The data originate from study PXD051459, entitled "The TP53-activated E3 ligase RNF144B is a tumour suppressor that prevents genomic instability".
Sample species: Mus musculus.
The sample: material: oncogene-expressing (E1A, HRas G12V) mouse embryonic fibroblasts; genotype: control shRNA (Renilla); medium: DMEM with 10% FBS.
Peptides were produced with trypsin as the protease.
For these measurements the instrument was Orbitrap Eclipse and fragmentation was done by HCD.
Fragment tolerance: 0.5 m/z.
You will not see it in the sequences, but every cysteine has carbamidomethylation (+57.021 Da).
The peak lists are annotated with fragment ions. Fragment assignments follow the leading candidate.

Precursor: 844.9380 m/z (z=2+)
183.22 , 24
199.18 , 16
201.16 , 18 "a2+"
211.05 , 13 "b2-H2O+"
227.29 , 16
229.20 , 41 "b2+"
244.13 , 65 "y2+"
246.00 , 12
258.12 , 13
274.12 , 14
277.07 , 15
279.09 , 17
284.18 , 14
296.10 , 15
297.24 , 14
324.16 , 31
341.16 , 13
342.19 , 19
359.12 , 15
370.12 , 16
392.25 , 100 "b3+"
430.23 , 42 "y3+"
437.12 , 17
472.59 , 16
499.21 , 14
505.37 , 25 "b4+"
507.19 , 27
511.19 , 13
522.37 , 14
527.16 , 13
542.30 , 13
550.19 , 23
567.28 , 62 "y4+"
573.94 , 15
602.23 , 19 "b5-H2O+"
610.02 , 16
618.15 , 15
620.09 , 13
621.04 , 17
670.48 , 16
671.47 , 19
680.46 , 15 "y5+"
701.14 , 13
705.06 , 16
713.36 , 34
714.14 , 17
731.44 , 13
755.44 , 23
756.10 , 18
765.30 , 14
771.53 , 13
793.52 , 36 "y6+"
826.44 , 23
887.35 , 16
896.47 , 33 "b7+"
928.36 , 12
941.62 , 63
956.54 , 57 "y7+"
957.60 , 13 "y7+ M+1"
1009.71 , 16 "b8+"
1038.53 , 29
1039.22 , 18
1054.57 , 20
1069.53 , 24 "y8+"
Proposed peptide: LDYLDLYLIHWPQ - very strong, 99%
Mods: none; Explained intensity: 40%; Observed mass: 1687.861 Da; Order taken from the database: L1-D2, P12-Q13